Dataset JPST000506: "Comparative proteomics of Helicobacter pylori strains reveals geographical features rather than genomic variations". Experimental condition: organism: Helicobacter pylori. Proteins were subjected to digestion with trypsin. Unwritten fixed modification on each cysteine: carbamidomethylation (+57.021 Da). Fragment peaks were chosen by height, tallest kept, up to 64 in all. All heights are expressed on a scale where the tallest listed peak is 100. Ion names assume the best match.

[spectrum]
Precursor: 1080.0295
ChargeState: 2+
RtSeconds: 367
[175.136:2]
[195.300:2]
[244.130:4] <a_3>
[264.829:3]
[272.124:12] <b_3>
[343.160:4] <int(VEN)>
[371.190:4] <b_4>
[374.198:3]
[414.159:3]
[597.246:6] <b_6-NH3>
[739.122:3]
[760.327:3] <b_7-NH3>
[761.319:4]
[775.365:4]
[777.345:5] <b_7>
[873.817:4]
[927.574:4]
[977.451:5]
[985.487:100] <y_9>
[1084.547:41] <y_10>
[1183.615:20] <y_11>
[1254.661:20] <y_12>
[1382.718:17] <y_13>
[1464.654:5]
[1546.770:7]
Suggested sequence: N(deam)GVVENYQAVVPSTWNAGPR
ID confidence: 85%
Modified residues: deamidation on N1
Error: +0.1 ppm
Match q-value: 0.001
Order not fixed by the main ion series: N1-V3, E5-Y7, P12-R20